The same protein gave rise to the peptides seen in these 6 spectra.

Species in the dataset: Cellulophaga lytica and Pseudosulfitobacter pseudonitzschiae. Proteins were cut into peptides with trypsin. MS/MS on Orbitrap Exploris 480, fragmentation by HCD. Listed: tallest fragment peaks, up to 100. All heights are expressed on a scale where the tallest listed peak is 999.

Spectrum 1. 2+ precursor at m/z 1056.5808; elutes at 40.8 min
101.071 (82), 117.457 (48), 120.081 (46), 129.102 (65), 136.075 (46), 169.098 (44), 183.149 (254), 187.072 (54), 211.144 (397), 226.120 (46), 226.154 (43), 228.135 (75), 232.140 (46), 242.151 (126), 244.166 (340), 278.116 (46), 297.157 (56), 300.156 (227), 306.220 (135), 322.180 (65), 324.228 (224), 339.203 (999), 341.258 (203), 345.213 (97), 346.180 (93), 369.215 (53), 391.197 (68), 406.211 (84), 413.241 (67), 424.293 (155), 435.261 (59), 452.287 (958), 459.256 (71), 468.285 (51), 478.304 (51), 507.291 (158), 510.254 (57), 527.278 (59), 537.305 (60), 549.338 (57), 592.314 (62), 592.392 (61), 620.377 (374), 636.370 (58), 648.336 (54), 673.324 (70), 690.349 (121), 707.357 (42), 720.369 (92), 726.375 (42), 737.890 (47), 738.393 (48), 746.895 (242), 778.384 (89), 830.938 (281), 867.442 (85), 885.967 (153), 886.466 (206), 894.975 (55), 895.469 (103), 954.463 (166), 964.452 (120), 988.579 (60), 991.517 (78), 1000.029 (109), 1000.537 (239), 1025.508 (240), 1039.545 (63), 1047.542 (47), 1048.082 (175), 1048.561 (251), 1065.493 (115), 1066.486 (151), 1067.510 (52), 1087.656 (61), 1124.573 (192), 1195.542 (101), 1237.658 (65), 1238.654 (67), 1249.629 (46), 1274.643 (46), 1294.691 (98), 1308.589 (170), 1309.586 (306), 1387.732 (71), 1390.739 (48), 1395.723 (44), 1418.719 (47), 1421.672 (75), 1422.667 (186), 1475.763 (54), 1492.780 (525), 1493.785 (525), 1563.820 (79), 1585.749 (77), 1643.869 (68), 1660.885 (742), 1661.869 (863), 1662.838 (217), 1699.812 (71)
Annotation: 101.071 is immonium Q; 120.081 is immonium F; 129.102 is y1-H2O+; 169.098 is PA internal; 183.149 is a2+; 211.144 is b2+; 226.120 is QP internal; 226.154 is y2-H2O+; 242.151 is LQ internal; 244.166 is y2+; 297.157 is QPA internal; 306.220 is b3-H2O+; 324.228 is b3+; 339.203 is PLQ internal; 345.213 is y3+; 369.215 is PTGL internal; 424.293 is a4+; 435.261 is b4-NH3+; 452.287 is b4+; 459.256 is y4+; 468.285 is PTGLV internal; 507.291 is PLQPA internal; 537.305 is PAPTGL internal; 549.338 is b5+; 620.377 is b6+; 720.369 is y6+; 737.890 is y14-H2O++; 738.393 is y14-H2O++ isotope; 746.895 is y14++; 830.938 is y16++; 867.442 is y7+; 885.967 is y17-H2O++; 886.466 is y17-H2O++ isotope; 894.975 is y17++; 895.469 is y17++ isotope; 954.463 is y8+; 988.579 is b10+; 991.517 is y19-NH3++; 1000.029 is y19++; 1000.537 is y19++ isotope; 1025.508 is y9+; 1087.656 is b11+; 1124.573 is y10+; 1237.658 is y11+; 1238.654 is y11+ isotope; 1294.691 is y12+; 1395.723 is y13+; 1475.763 is y14-NH3+; 1492.780 is y14+; 1493.785 is y14+ isotope; 1563.820 is y15+; 1660.885 is y16+
Likeliest peptide: IPLQPAPTGLVASFNFNTPK, high

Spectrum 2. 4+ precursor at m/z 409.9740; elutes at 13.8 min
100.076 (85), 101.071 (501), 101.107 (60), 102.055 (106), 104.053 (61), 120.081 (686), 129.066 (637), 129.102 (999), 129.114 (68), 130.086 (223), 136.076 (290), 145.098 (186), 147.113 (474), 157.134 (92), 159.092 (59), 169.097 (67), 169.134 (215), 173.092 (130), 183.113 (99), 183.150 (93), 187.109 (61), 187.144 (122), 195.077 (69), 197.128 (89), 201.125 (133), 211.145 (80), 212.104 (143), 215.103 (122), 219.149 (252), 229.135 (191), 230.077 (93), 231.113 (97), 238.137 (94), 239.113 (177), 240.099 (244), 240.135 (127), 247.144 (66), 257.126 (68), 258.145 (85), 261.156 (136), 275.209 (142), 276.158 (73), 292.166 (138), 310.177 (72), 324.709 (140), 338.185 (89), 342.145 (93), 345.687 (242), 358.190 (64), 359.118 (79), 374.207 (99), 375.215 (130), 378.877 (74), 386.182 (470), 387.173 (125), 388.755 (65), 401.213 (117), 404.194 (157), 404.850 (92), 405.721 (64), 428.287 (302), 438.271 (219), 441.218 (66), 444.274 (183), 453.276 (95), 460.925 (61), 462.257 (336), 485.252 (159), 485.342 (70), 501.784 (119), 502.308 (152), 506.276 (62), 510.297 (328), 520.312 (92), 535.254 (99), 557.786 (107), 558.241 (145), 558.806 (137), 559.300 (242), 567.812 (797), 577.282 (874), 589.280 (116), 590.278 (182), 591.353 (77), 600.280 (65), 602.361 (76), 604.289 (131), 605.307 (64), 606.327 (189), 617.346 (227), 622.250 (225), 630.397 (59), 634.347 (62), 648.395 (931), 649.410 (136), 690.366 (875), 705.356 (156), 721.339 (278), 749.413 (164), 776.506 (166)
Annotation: 101.071 is a1+; 101.107 is immonium K; 102.055 is immonium E; 120.081 is immonium F; 129.102 is y1-H2O+; 130.086 is y1-NH3+; 136.076 is immonium Y; 147.113 is y1+; 183.150 is PI-CO internal; 187.109 is VD-CO internal; 211.145 is PI internal; 215.103 is VD internal; 219.149 is FV-CO internal; 230.077 is DN internal; 239.113 is b2-H2O+; 240.099 is b2-NH3+; 240.135 is EK-H2O internal; 247.144 is FV internal; 257.126 is b2+; 258.145 is EK internal; 275.209 is y2+; 292.166 is YK internal; 324.709 is y5++; 359.118 is DNE internal; 374.207 is PIY internal; 378.877 is y9+++; 386.182 is b3-H2O+; 388.755 is y6++; 404.194 is b3+; 405.721 is p-NH3++++; 438.271 is y3+; 444.274 is y7-H2O++; 453.276 is y7++; 460.925 is y11+++; 485.252 is b4-H2O+; 501.784 is y8-NH3++; 510.297 is y8++; 535.254 is b9-NH3++; 558.806 is y9-H2O++; 559.300 is y9-NH3++; 567.812 is y9++; 600.280 is b5-H2O+; 617.346 is y10++; 776.506 is y6+
Likeliest peptide: QQFVDNEKPIYKK, high

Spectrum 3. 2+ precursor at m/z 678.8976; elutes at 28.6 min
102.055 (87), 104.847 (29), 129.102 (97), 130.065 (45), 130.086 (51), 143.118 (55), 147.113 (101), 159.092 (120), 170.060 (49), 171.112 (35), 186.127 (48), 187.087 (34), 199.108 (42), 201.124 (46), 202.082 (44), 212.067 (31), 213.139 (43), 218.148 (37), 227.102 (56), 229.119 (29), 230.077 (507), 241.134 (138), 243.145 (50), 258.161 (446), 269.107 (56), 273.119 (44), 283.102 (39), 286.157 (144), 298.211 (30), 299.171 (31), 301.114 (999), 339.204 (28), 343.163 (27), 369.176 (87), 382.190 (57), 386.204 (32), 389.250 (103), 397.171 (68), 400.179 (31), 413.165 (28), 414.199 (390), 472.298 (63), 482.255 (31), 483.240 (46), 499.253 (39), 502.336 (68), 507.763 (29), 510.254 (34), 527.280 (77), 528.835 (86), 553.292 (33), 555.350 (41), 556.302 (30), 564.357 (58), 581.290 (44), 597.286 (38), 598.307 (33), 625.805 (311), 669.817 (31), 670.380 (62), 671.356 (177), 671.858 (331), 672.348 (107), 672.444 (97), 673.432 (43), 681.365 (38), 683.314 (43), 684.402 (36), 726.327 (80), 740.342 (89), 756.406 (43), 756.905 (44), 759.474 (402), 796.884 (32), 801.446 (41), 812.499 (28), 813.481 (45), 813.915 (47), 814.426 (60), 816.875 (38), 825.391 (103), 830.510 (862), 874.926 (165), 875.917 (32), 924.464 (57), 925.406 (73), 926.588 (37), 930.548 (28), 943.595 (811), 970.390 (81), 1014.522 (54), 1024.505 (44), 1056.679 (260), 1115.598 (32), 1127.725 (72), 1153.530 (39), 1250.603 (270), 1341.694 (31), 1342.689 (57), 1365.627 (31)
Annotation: 129.102 is y1-H2O+; 130.086 is y1-NH3+; 143.118 is GL-CO internal; 147.113 is y1+; 171.112 is GL internal; 202.082 is a2+; 212.067 is b2-H2O+; 230.077 is b2+; 243.145 is NK internal; 273.119 is a3+; 283.102 is b3-H2O+; 298.211 is ALL internal; 299.171 is NAL internal; 301.114 is b3+; 386.204 is a4+; 389.250 is y3+; 397.171 is b4-NH3+; 414.199 is b4+; 472.298 is y9++; 502.336 is y4+; 510.254 is b5-NH3+; 527.280 is b5+; 555.350 is y11-H2O++; 564.357 is y11++; 581.290 is b6-NH3+; 670.380 is p-NH3++; 672.444 is y6+; 759.474 is y7+; 812.499 is y8-H2O+; 813.481 is y8-NH3+; 830.510 is y8+; 943.595 is y9+; 1056.679 is y10+; 1127.725 is y11+
Likeliest peptide: DNALLASGLLNKK, high
Probable second peptide in the scan: MHLTNEEDLDGLPEGEKEAAAQLAK, charge 4, m/z 678.08; its peaks: 218.148 is y2+; 269.107 is b2+; 382.190 is b3+; 483.240 is b4+; 597.286 is b5+; 726.327 is b6+; 801.446 is y8+; 970.390 is b8+; 1341.694 is y13+

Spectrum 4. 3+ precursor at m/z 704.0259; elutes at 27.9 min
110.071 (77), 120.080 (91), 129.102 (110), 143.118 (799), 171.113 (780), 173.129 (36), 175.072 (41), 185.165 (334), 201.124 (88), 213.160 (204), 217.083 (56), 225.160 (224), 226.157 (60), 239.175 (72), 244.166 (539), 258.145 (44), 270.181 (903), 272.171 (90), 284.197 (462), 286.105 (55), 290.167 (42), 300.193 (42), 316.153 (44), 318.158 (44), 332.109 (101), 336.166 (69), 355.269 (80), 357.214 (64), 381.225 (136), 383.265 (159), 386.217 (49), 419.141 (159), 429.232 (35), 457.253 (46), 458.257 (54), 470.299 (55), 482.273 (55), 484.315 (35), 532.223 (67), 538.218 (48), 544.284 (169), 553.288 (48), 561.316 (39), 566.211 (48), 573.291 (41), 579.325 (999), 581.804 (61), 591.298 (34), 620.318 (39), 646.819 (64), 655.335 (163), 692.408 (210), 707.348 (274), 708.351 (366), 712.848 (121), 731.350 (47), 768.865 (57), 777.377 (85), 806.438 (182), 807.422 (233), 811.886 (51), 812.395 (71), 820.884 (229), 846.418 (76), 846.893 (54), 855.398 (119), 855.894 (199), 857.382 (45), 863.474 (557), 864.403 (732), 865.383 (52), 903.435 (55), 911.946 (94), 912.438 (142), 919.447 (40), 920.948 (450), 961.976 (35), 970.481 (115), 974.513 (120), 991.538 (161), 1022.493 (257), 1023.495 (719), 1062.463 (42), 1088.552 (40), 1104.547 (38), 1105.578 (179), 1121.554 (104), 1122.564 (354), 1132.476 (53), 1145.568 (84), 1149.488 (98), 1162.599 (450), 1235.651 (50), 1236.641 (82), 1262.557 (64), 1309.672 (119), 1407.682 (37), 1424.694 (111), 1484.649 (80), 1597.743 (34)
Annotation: 110.071 is immonium H; 120.080 is immonium F; 129.102 is y1-H2O+; 143.118 is a2+; 171.113 is b2+; 173.129 is LS-CO internal; 175.072 is SS internal; 185.165 is LV-CO internal; 201.124 is LS internal; 213.160 is LV internal; 217.083 is SE internal; 226.157 is y2-H2O+; 244.166 is y2+; 270.181 is b3+; 290.167 is y5++; 300.193 is VLS internal; 318.158 is PTH-H2O internal; 332.109 is SED internal; 336.166 is PTH internal; 355.269 is a4+; 381.225 is y3+; 383.265 is b4+; 419.141 is SSED internal; 470.299 is b5+; 482.273 is y4+; 544.284 is y10-H2O++; 553.288 is y10++; 561.316 is y5-H2O+; 573.291 is y11-NH3++; 579.325 is y5+; 581.804 is y11++; 646.819 is y12-NH3++; 655.335 is y12++; 692.408 is y6+; 712.848 is y13++; 768.865 is y14-NH3++; 777.377 is y14++; 811.886 is y15-H2O++; 820.884 is y15++; 855.398 is y16-H2O++; 855.894 is y16-NH3++; 863.474 is y8+; 864.403 is y16++; 911.946 is y17-H2O++; 912.438 is y17-NH3++; 920.948 is y17++; 961.976 is y18-NH3++; 970.481 is y18++; 974.513 is y9-NH3+; 991.538 is y9+; 1088.552 is y10-NH3+; 1105.578 is y10+; 1145.568 is y11-NH3+; 1162.599 is y11+; 1309.672 is y12+; 1424.694 is y13+
Likeliest peptide: GLVLSSEDFGNQGNLPTHPK, high
Probable second peptide in the scan: GIIVTDVYSANPR, charge 2, m/z 702.88; its peaks: 272.171 is y2+; 284.197 is b3+; 386.217 is y3+; 457.253 is y4+; 484.315 is b5+; 707.348 is y6+; 1022.493 is y9+; 1121.554 is y10+

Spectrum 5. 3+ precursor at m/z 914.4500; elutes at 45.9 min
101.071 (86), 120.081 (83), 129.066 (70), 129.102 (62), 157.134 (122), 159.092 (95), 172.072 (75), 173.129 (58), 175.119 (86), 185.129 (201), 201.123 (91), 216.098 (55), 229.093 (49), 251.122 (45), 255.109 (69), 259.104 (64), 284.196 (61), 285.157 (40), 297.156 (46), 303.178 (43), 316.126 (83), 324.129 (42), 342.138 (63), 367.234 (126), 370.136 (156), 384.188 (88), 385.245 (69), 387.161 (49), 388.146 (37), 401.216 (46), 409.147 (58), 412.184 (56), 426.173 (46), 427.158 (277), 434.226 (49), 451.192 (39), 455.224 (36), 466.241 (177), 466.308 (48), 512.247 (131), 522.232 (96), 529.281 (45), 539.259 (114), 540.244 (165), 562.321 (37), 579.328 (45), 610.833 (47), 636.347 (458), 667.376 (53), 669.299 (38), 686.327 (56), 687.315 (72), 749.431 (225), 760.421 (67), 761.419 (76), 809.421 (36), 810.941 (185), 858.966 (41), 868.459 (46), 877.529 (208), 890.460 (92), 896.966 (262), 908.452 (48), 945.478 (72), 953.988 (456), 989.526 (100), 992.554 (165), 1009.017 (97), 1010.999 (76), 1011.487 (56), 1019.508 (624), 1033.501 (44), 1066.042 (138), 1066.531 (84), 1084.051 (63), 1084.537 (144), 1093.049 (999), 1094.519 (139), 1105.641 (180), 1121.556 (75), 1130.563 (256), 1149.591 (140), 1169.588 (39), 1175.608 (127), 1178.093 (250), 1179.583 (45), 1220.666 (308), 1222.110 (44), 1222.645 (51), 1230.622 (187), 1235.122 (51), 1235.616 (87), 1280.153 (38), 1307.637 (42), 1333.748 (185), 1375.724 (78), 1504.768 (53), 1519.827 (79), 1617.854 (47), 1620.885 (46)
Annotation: 101.071 is a2+; 120.081 is immonium F; 129.066 is b2+; 159.092 is immonium W; 172.072 is GN internal; 175.119 is y1+; 216.098 is b3+; 229.093 is GNG internal; 255.109 is b4-H2O+; 259.104 is SGN internal; 284.196 is IGI internal; 285.157 is NGL internal; 303.178 is y2+; 316.126 is SGNG internal; 370.136 is b5-NH3+; 387.161 is b5+; 388.146 is NGDT internal; 401.216 is TWL internal; 426.173 is b6-H2O+; 427.158 is b6-NH3+; 466.241 is y3+; 539.259 is b7-H2O+; 540.244 is b7-NH3+; 579.328 is y4+; 610.833 is y10++; 636.347 is y5+; 667.376 is y11++; 686.327 is b8-H2O+; 687.315 is b8-NH3+; 749.431 is y6+; 760.421 is y12++; 810.941 is y13++; 868.459 is y14++; 877.529 is y7+; 896.966 is y15++; 908.452 is p-H2O+++; 945.478 is y16-NH3++; 953.988 is y16++; 992.554 is y8+; 1010.999 is y17-NH3++; 1019.508 is y17++; 1084.537 is y18-NH3++; 1093.049 is y18++; 1105.641 is y9+; 1149.591 is y19++; 1169.588 is y20-NH3++; 1178.093 is y20++; 1220.666 is y10+; 1235.122 is y21++; 1235.616 is y21++ isotope; 1333.748 is y11+; 1519.827 is y12+; 1620.885 is y13+
Likeliest peptide: GASGNGLFMNGDTWLDLDKIGIYQR, high

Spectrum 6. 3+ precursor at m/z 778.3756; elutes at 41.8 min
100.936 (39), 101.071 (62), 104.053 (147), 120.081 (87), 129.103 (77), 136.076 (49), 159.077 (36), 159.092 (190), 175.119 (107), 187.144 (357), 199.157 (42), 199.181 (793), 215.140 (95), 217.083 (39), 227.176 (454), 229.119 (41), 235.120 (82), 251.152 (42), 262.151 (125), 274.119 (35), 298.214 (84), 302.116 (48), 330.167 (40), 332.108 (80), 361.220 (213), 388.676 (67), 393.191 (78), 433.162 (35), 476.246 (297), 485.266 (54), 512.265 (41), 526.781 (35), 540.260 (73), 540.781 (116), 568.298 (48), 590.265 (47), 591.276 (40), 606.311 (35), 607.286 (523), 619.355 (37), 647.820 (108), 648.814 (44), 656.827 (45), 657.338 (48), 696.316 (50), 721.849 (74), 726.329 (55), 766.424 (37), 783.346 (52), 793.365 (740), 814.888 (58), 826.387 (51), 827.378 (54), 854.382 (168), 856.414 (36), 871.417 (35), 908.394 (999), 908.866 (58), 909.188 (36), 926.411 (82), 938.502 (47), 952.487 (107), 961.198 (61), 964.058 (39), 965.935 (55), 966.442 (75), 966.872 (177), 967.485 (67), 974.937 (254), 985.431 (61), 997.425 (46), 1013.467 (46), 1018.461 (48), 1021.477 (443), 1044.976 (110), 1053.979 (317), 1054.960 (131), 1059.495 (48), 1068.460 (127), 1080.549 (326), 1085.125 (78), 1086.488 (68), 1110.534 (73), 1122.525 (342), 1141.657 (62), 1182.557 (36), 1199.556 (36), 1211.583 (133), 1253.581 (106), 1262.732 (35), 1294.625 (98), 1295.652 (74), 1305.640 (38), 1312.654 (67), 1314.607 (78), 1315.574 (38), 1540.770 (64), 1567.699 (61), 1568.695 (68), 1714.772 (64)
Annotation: 101.071 is immonium Q; 104.053 is immonium M; 120.081 is immonium F; 159.077 is AS internal; 159.092 is immonium W; 175.119 is y1+; 187.144 is TL-CO internal; 199.181 is a2+; 215.140 is TL internal; 227.176 is b2+; 229.119 is LD internal; 235.120 is PH internal; 262.151 is y2+; 274.119 is DW-CO internal; 298.214 is b3+; 302.116 is DW internal; 330.167 is TLD internal; 361.220 is y3+; 388.676 is y6-NH3++; 393.191 is ASPH internal; 476.246 is y4+; 540.781 is b10++; 590.265 is y5-NH3+; 607.286 is y5+; 619.355 is b6+; 647.820 is b12-H2O++; 656.827 is b12++; 696.316 is PHFGEQ internal; 766.424 is b7+; 793.365 is y6+; 908.394 is y7+; 926.411 is y15++; 952.487 is b9+; 965.935 is y16-H2O++; 966.442 is y16-NH3++; 974.937 is y16++; 1018.461 is y17++; 1021.477 is y8+; 1044.976 is y18-H2O++; 1053.979 is y18++; 1080.549 is b10+; 1110.534 is y19++; 1122.525 is y9+; 1211.583 is b11+; 1253.581 is y10+; 1294.625 is b12-H2O+; 1312.654 is b12+; 1540.770 is b14+; 1567.699 is y13+; 1568.695 is y13+ isotope; 1714.772 is y14+
Likeliest peptide: LLASPHFGEQMTLDWMDVSR, high

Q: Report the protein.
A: Cytochrome c domain-containing protein (Celly_0453, F0R9G6, Cellulophaga lytica).

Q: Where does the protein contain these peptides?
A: LLASPHFGEQMTLDWMDVSR (228-247), IPLQPAPTGLVASFNFNTPK (436-455), QQFVDNEKPIYKK (472-484), GASGNGLFMNGDTWLDLDKIGIYQR (485-509), GLVLSSEDFGNQGNLPTHPK (809-828), DNALLASGLLNKK (892-904).

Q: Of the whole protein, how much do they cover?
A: 10% of the protein: 111 of 1084 residues.